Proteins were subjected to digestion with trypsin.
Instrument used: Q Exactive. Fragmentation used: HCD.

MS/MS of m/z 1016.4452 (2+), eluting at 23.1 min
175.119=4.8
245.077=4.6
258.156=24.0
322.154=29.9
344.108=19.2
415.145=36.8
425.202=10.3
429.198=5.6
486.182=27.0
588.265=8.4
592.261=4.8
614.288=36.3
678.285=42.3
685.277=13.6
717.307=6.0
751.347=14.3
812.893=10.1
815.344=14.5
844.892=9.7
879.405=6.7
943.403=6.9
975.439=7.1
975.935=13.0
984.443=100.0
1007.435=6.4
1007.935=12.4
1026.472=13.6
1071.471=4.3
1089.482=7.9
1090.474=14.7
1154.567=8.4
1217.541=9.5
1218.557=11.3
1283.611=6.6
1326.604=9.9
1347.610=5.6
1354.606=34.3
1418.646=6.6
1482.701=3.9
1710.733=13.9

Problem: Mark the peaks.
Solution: 175.119 = y(1) | 245.077 = internal ED | 258.156 = y(2)-CH4SO | 322.154 = y(2) | 344.108 = b(3) | 415.145 = b(4) | 486.182 = b(5) | 614.288 = y(6)-CH4SO | 678.285 = y(6) | 685.277 = b(7) | 751.347 = y(7)-CH4SO | 812.893 = y(15)-CH4SO 2+ | 815.344 = y(7) | 844.892 = y(15) 2+ | 879.405 = y(8)-CH4SO | 943.403 = y(8) | 984.443 = precursor-CH4SO 2+ | 1007.435 = precursor-H2O 2+ | 1007.935 = precursor-NH3 2+ | 1026.472 = y(9)-CH4SO | 1071.471 = b(10)-H2O | 1089.482 = b(10) | 1090.474 = y(9) | 1154.567 = y(10)-CH4SO | 1217.541 = b(11) | 1218.557 = y(10) | 1283.611 = y(11)-CH4SO | 1326.604 = a(12) | 1347.610 = y(11) | 1354.606 = b(12) | 1418.646 = y(12) | 1482.701 = y(13)-CH4SO | 1710.733 = b(16)

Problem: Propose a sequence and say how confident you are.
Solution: [Acetyl]-GEDAAQAEKFQHPGSDM[Oxidation]R (prob. 99%)